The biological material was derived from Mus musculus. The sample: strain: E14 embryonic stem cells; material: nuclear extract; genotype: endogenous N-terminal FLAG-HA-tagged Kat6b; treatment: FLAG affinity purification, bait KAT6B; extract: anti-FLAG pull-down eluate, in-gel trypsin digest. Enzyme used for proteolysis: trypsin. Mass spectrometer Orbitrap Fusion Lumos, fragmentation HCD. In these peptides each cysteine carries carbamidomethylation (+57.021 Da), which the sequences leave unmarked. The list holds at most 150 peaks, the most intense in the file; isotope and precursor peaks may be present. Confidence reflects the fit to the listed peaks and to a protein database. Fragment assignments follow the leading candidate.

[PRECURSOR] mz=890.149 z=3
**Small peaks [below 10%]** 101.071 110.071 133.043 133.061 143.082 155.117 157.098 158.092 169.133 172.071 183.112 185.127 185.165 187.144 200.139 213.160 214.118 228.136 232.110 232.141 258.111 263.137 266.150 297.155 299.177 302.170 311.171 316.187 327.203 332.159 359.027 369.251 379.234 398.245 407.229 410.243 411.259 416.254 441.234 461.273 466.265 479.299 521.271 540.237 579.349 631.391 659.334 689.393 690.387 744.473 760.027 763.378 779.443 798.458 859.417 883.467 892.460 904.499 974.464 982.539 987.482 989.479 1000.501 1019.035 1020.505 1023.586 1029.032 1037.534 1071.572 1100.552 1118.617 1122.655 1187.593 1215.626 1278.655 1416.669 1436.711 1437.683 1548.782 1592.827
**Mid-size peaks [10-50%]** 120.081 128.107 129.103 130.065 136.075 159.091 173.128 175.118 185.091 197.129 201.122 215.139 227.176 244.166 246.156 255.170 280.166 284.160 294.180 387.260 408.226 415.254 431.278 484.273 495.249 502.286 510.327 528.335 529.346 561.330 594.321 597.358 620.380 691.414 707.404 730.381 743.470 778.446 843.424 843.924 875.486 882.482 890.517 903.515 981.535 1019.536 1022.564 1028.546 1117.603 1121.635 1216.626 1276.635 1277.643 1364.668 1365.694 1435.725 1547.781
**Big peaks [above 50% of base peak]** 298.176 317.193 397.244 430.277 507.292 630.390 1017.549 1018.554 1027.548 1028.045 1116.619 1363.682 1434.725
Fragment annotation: {"1017.55": "y9", "1028.05": "y19^2 13C", "298.18": "b3-18", "1027.55": "y19^2", "430.28": "y4", "1363.68": "y12", "1434.73": "y13", "1116.62": "y10", "317.19": "y3", "397.24": "b4-18", "1018.55": "y9 13C", "507.29": "int(PPVNV)", "630.39": "y6", "415.25": "b4", "1435.73": "y13 13C", "175.12": "y1", "1028.55": "y19^2 13C2", "246.16": "y2", "743.47": "y7", "201.12": "int(TV)", "620.38": "int(PPVNVI)", "408.23": "int(PPVN)", "903.52": "y8", "197.13": "b2-18", "215.14": "b2", "1019.54": "y19-17^2 13C", "284.16": "int(TTV-18)", "529.35": "y5", "294.18": "int(PPV)", "510.33": "b5-18", "597.36": "b6-18", "528.34": "b5", "185.09": "int(SP)", "431.28": "y4 13C", "387.26": "a4", "173.13": "int(TV-28)", "631.39": "y6 13C", "1019.04": "y19-17^2", "187.14": "a2", "133.04": "imm(C(cam))", "213.16": "int(VI)", "316.19": "b3", "398.25": "b4-18 13C", "302.17": "int(TTV)", "311.17": "int(PVN)", "416.25": "b4 13C", "299.18": "b3-18 13C", "214.12": "int(VN)", "327.20": "int(NVI)", "410.24": "int(PVNV)", "744.47": "y7 13C", "143.08": "int(AA)", "157.10": "int(SP-28)", "185.13": "int(IA)", "185.17": "int(VI-28)", "183.11": "int(TV-18)", "158.09": "y1-17"}
Peptide call: LTTVISPPVNVIASCVNCLTVLAAR [highly likely]
Mods: only the fixed ones
Formula: C116H202N32O35S2
Calculated monoisotopic mass: 2667.4452 Da
Protein: Nucleoporin NUP188 (Nup188, Q6ZQH8)
Position in protein: 600-624
Taxon: Mus musculus
Precursor neutral mass: 2667.425 Da